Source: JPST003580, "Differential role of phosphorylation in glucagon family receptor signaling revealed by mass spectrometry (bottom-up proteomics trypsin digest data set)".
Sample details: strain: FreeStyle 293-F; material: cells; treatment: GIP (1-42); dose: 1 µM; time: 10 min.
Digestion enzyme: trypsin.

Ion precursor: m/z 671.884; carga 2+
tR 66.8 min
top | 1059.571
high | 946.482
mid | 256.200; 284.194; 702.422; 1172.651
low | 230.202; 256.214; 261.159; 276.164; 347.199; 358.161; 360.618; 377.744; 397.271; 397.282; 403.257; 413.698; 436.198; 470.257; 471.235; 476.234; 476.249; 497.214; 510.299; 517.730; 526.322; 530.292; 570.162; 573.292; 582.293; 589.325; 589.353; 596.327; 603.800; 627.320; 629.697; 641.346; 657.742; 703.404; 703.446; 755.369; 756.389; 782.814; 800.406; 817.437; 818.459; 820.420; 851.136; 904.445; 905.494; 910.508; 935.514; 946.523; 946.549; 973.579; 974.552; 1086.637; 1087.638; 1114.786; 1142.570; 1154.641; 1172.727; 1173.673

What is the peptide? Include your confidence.
#1 (cam)-IIIEDLLEATR (good)

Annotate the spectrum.
y9+ (1059.571); y8+ (946.482); a2+ (256.200); b2+ (284.194); y6+ (702.422); y10+ (1172.651); y5+ (589.325); b5+ (641.346); y7+ (817.437); y3+ (347.199); b3+ (397.282); int(IED) (358.161); y4+ (476.249); y10-H2O+ (1154.641); y2+ (276.164); y9++ (530.292); y7-NH3+ (800.406); b4+ (526.322)